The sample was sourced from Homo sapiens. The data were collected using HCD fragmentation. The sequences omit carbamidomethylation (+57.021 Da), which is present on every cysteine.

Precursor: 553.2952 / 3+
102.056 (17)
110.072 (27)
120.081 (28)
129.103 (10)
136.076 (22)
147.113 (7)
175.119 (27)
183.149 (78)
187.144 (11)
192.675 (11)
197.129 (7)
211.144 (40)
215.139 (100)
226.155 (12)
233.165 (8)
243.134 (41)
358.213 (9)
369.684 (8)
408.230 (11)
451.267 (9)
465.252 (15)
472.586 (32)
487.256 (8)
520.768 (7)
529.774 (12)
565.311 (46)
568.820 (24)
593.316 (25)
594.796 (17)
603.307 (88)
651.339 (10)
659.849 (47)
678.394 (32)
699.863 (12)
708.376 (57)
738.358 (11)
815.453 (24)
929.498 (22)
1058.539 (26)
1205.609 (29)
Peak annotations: 175.119 [y(1) +R], 451.267 [y(3) +YL], 565.311 [y(4) +N], 678.394 [y(5) +I], 815.453 [y(6) +H], 408.230 [y(6)^2], 929.498 [y(7) +N], 465.252 [y(7)^2], 1058.539 [y(8) +E], 529.774 [y(8)^2], 1205.609 [y(9) +F], 603.307 [y(9)^2], 659.849 [y(10)^2 +L], 708.376 [y(11)^2 +P], 472.586 [y(11)^3], 243.134 [b(2) +LE], 520.768 [y(8)-18^2], 594.796 [y(9)-17^2], 651.339 [y(10)-17^2], 699.863 [y(11)-17^2], 215.139 [a(2)], 183.149 [int. PL-28], 211.144 [int. PL], 358.213 [int. PLF], 487.256 [int. EPLF], 738.358 [int. PLFENH], 102.056 [imm E], 110.072 [imm H], 120.081 [imm F], 136.076 [imm Y]
Putative peptide: LEPLFENHINYLR
Estimated confidence: 0.99
PTMs: none
Elemental formula: C77H116N20O21
Calculated mass: 1656.8624 Da
Protein match: Keratin, type II cytoskeletal 3 (KRT3, P12035)
Position in protein: 247-259